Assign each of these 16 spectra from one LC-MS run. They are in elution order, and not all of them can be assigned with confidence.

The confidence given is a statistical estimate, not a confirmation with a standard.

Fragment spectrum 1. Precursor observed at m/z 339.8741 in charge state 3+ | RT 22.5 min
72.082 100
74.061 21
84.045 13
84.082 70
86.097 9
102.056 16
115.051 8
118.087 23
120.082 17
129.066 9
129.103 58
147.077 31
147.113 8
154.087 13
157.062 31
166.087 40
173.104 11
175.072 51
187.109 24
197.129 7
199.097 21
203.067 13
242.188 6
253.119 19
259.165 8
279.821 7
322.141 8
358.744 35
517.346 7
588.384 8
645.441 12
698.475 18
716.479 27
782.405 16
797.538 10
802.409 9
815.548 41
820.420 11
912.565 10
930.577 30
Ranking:
#1 SDVAKRLTK: 0.99
Explained intensity: 60% | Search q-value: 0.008
Annotated peaks: 72.082 is imm(V), 74.061 is y1++, 84.082 is imm(K-NH3), 86.097 is imm(L/I), 129.103 is y1-H2O, 147.113 is y1, 175.072 is a2, 203.067 is b2, 358.744 is y6++, 517.346 is y4, 645.441 is y5, 698.475 is y6-H2O, 716.479 is y6, 797.538 is y7-H2O, 815.548 is y7, 912.565 is y8-H2O, 930.577 is y8

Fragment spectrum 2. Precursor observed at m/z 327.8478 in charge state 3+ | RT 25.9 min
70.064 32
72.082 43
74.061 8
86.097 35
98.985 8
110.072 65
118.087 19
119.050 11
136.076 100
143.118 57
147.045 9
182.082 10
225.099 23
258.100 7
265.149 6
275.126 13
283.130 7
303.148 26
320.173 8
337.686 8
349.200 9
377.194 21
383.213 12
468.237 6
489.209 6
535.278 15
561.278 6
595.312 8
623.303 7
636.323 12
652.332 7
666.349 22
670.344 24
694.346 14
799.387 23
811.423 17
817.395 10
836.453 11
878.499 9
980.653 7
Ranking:
#1 GLHHGKYAV: 0.90
Explained intensity: 48% | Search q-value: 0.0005
Annotated peaks: 72.082 is imm(V), 86.097 is imm(L/I), 110.072 is imm(H), 118.087 is y1, 136.076 is imm(Y), 143.118 is a2, 275.126 is internal-HH, 337.686 is y6++, 811.423 is y7
Likely interfering peptide: YRGPSHTY [z=3] - 182.082 is y1, 283.130 is y2, 320.173 is b2, 377.194 is b3, 561.278 is b5, 799.387 is b7, 817.395 is y7

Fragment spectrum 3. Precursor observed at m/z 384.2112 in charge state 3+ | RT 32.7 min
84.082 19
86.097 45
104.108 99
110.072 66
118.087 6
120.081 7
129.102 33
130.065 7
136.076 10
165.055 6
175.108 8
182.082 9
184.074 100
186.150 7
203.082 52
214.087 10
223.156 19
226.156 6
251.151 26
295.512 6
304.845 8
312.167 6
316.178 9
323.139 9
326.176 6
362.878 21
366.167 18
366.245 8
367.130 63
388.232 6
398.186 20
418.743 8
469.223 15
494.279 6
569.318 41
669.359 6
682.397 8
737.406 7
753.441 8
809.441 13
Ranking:
#1 HLM(ox)AITRHGV: 0.99
Explained intensity: 35% | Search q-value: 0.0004
Annotated peaks: 86.097 is imm(L/I), 110.072 is imm(H), 118.087 is y1, 175.108 is y2, 223.156 is a2, 251.151 is b2, 312.167 is y3, 362.878 is prec-CH4SO+++, 398.186 is b3, 469.223 is b4, 569.318 is y5, 682.397 is y6, 753.441 is y7

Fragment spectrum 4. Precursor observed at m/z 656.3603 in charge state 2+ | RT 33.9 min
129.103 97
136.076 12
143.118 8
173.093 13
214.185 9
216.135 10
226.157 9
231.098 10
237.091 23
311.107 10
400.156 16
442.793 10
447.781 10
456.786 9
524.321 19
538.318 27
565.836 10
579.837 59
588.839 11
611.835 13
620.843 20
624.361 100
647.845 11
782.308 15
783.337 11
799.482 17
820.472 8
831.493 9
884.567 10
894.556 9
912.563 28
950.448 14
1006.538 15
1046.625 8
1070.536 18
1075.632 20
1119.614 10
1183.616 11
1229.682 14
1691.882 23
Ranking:
#1 KLADRSKIYM(ox)A: 0.99
Explained intensity: 50% | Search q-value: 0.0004
Annotated peaks: 136.076 is imm(Y), 173.093 is y2-CH4SO, 237.091 is y2, 400.156 is y3, 447.781 is b8-H2O++, 456.786 is b8++, 538.318 is b9++, 611.835 is b10++, 624.361 is prec-CH4SO++, 647.845 is prec-NH3++, 799.482 is b7, 820.472 is y7-CH4SO, 884.567 is a8, 894.556 is b8-H2O, 912.563 is b8, 1006.538 is y9-CH4SO, 1070.536 is y9, 1075.632 is b9, 1119.614 is y10-CH4SO, 1183.616 is y10

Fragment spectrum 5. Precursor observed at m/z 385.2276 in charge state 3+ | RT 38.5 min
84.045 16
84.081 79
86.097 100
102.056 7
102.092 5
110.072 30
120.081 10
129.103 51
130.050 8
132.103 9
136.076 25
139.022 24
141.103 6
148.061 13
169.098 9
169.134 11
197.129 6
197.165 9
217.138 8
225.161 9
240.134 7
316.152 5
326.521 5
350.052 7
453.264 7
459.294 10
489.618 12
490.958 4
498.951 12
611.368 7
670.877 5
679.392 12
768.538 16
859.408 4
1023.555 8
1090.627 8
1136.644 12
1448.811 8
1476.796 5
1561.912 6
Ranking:
#1 KLMEKTKYI: 0.60
Annotated peaks: 84.045 is imm(E-H2O), 84.081 is imm(K-NH3), 86.097 is imm(L/I), 102.056 is imm(E), 132.103 is y1, 136.076 is imm(Y), 225.161 is b2-NH3

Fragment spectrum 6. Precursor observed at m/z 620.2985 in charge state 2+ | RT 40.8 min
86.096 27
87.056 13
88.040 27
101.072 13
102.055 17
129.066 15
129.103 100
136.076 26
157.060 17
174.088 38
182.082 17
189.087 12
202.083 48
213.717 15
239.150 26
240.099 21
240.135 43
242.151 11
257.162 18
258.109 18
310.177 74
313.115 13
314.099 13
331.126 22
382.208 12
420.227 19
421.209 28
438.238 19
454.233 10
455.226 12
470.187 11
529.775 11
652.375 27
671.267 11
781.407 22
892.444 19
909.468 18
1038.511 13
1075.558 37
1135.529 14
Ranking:
#1 NSEQETLQKY: 0.99
Explained intensity: 62% | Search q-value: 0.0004
Annotated peaks: 86.096 is imm(L/I), 87.056 is a1, 101.072 is imm(Q), 102.055 is imm(E), 136.076 is imm(Y), 174.088 is a2, 182.082 is y1, 202.083 is b2, 240.099 is internal-EQ-H2O, 242.151 is internal-LQ, 257.162 is internal-QK, 258.109 is internal-EQ, 310.177 is y2, 313.115 is b3-H2O, 314.099 is b3-NH3, 331.126 is b3, 382.208 is y6-H2O++, 420.227 is y3-H2O, 421.209 is y3-NH3, 438.238 is y3, 652.375 is y5, 671.267 is b6-H2O, 781.407 is y6, 892.444 is y7-NH3, 909.468 is y7, 1038.511 is y8

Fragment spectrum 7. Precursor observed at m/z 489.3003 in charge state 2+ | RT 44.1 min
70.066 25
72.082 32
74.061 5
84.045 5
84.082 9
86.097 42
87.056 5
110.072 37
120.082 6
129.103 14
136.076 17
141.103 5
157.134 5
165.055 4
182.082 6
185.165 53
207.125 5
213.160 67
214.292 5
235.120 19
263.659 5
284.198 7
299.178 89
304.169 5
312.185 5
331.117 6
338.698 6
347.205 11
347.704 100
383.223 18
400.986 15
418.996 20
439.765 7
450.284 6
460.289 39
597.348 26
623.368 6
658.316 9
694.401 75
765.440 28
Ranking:
#1 VLAPHLTRA: 0.99
Explained intensity: 81% | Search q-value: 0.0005
Annotated peaks: 70.066 is imm(P), 72.082 is imm(V), 74.061 is imm(T), 86.097 is imm(L/I), 110.072 is imm(H), 185.165 is a2, 207.125 is internal-PH-CO, 213.160 is b2, 235.120 is internal-PH, 284.198 is b3, 299.178 is y5++, 338.698 is y6-H2O++, 347.205 is y3, 347.704 is y6++, 383.223 is y7++, 439.765 is y8++, 460.289 is y4, 597.348 is y5, 694.401 is y6, 765.440 is y7

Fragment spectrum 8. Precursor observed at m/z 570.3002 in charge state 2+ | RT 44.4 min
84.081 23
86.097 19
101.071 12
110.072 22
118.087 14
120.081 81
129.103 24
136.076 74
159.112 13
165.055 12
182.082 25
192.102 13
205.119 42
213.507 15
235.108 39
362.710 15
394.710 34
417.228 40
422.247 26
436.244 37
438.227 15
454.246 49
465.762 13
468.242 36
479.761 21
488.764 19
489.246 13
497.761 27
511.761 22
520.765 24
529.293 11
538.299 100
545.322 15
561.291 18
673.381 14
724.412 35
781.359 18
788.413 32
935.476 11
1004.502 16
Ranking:
#1 RLM(ox)KQDFSV: 0.99
Explained intensity: 52% | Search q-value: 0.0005
Annotated peaks: 84.081 is imm(K-NH3), 86.097 is imm(L/I), 101.071 is imm(Q), 118.087 is y1, 120.081 is imm(F), 205.119 is y2, 394.710 is b6++, 417.228 is b3, 468.242 is b7++, 511.761 is b8++, 538.299 is prec-CH4SO++, 545.322 is b4, 561.291 is prec-H2O++, 673.381 is b5, 724.412 is b6-CH4SO, 788.413 is b6, 935.476 is b7, 1004.502 is b8-H2O

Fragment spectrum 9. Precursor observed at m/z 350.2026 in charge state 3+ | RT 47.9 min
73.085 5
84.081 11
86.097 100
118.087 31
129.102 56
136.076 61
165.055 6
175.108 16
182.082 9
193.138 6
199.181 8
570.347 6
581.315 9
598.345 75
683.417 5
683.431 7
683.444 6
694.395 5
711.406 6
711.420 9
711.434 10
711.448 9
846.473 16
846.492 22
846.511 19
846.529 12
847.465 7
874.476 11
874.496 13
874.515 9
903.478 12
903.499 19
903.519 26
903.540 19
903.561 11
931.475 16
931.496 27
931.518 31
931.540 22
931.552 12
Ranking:
#1 RVADRLYGV: 0.90
#2 RRSPLTYGV: 0.05
Explained intensity: 52% | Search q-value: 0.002
Annotated peaks under the best match: 86.097 is imm(L/I), 118.087 is y1, 136.076 is imm(Y), 175.108 is y2, 570.347 is a5, 581.315 is b5-NH3, 598.345 is b5, 683.431 is a6, 711.434 is b6, 874.476 is y8-H2O, 874.496 is b7, 903.519 is a8, 931.518 is b8

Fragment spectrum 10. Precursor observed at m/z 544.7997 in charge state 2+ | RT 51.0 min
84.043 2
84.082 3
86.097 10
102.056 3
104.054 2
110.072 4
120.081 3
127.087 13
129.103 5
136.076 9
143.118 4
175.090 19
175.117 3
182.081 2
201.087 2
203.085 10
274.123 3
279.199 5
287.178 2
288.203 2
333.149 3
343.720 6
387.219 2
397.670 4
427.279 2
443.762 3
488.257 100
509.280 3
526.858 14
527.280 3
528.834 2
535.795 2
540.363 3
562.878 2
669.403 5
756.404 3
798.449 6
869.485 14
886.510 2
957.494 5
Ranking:
#1 AMAEEIRRL: 0.99
Explained intensity: 37% | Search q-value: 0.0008
Annotated peaks: 84.043 is imm(E-H2O), 86.097 is imm(L/I), 102.056 is imm(E), 104.054 is imm(M), 175.090 is a2, 203.085 is b2, 274.123 is b3, 279.199 is y4++, 288.203 is y2, 343.720 is y5++, 427.279 is y3-NH3, 443.762 is y7++, 509.280 is y8++, 535.795 is prec-H2O++, 540.363 is y4-NH3, 669.403 is y5-NH3, 798.449 is y6-NH3, 869.485 is y7-NH3, 886.510 is y7, 957.494 is b8

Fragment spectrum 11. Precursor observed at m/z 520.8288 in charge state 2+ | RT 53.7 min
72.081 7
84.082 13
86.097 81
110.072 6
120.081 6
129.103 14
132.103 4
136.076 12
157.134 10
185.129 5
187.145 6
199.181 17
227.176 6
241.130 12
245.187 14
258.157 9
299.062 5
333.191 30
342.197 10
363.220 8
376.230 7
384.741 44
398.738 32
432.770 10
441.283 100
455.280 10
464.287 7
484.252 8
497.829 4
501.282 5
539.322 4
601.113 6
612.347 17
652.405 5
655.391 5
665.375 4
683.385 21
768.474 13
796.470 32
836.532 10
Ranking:
#1 TRPEKALIL: 0.99
Explained intensity: 56% | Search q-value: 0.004
Annotated peaks: 84.082 is imm(K-NH3), 86.097 is imm(L/I), 132.103 is y1, 157.134 is internal-AL-CO, 185.129 is internal-AL, 227.176 is y2-H2O, 241.130 is b2-NH3, 245.187 is y2, 258.157 is b2, 333.191 is b6-H2O++, 342.197 is b6++, 398.738 is b7++, 455.280 is b8++, 484.252 is b4, 539.322 is internal-PEKAL, 612.347 is b5, 652.405 is internal-PEKALI, 655.391 is a6, 665.375 is b6-H2O, 683.385 is b6, 768.474 is a7, 796.470 is b7

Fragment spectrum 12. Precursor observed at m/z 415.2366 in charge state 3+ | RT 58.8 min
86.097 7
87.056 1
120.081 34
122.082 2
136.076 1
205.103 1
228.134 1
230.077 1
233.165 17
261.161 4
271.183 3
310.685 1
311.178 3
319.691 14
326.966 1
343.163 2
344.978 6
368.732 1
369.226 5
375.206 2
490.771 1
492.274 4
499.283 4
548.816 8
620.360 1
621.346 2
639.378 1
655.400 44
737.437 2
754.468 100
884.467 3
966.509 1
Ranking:
#1 FLNDPRRLNV: 0.90
Explained intensity: 68% | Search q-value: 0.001
Annotated peaks: 86.097 is imm(L/I), 87.056 is imm(N), 120.081 is imm(F), 228.134 is internal-LN, 230.077 is internal-ND, 233.165 is a2, 261.161 is b2, 343.163 is internal-LND, 369.226 is y6-NH3++, 375.206 is b3, 492.274 is y8++, 548.816 is y9++, 737.437 is y6-NH3, 754.468 is y6, 966.509 is y8-NH3

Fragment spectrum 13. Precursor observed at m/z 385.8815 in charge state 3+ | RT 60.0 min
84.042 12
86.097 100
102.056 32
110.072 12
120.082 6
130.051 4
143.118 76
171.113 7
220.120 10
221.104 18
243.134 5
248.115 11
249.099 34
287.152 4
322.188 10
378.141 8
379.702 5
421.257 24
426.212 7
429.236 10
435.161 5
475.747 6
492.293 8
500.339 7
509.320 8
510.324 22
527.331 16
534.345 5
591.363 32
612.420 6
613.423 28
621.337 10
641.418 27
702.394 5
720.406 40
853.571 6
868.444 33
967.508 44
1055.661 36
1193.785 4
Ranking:
#1 GLQHEGIFRV: 0.99
Explained intensity: 53% | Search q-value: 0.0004
Annotated peaks: 86.097 is imm(L/I), 102.056 is imm(E), 110.072 is imm(H), 120.082 is imm(F), 143.118 is a2, 171.113 is b2, 421.257 is y3, 429.236 is y7++, 534.345 is y4, 591.363 is y5, 702.394 is y6-H2O, 720.406 is y6, 967.508 is y8-H2O

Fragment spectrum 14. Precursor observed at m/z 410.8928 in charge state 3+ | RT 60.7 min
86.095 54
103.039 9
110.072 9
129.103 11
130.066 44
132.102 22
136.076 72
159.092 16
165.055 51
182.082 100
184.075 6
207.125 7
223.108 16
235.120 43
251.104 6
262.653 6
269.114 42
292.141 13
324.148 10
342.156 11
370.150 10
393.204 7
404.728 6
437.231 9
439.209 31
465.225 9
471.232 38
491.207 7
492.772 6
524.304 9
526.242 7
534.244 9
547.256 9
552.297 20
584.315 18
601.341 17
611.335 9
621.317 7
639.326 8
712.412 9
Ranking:
#1 RQADLKNWSL: 0.90
Explained intensity: 20% | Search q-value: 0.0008
Annotated peaks: 86.095 is imm(L/I), 132.102 is y1, 159.092 is imm(W), 404.728 is b7-H2O++, 471.232 is b4, 584.315 is b5, 712.412 is b6

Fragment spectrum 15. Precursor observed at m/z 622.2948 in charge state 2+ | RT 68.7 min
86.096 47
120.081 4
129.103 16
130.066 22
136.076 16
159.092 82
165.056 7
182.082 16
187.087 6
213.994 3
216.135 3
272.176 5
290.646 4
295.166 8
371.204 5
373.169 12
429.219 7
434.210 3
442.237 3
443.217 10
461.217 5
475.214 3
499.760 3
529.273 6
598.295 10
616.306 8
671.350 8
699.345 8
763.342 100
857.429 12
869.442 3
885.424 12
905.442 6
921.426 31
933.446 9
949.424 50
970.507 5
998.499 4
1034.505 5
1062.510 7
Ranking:
#1 RVDASSM(ox)WLY: 0.99
Explained intensity: 75% | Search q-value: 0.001
Annotated peaks: 86.096 is imm(L/I), 136.076 is imm(Y), 159.092 is imm(W), 182.082 is y1, 295.166 is y2, 371.204 is b3, 373.169 is b7-H2O++, 442.237 is b4, 475.214 is b8++, 529.273 is b5, 598.295 is b6-H2O, 616.306 is b6, 699.345 is b7-CH4SO, 763.342 is b7, 885.424 is b8-CH4SO, 921.426 is a8, 949.424 is b8, 1034.505 is a9, 1062.510 is b9

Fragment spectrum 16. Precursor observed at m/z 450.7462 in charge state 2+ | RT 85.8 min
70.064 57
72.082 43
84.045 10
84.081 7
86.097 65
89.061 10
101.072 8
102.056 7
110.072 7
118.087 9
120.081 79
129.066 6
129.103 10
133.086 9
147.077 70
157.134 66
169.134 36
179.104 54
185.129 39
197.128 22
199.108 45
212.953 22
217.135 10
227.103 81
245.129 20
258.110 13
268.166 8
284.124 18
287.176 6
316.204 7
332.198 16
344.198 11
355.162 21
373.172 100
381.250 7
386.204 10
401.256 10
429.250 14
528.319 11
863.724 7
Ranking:
#1 ALFPVPEGA: 0.99
Explained intensity: 83% | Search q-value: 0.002
Annotated peaks: 70.064 is imm(P), 72.082 is imm(V), 84.045 is imm(E-H2O), 86.097 is imm(L/I), 102.056 is imm(E), 120.081 is imm(F), 129.066 is y2-H2O, 147.077 is y2, 157.134 is a2, 169.134 is internal-PV-CO, 185.129 is b2, 197.128 is internal-PV, 199.108 is internal-PE-CO, 217.135 is internal-FP-CO, 227.103 is internal-PE, 245.129 is internal-FP, 258.110 is y3-H2O, 284.124 is internal-PEG, 332.198 is b3, 344.198 is internal-FPV, 355.162 is y4-H2O, 373.172 is y4, 401.256 is a4, 429.250 is b4, 528.319 is b5

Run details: The sample derives from Homo sapiens. Conditions of this sample: extract: MHC class I immunoprecipitated peptides. No protease step here; the peptides were measured undigested. The instrument used was orbitrap.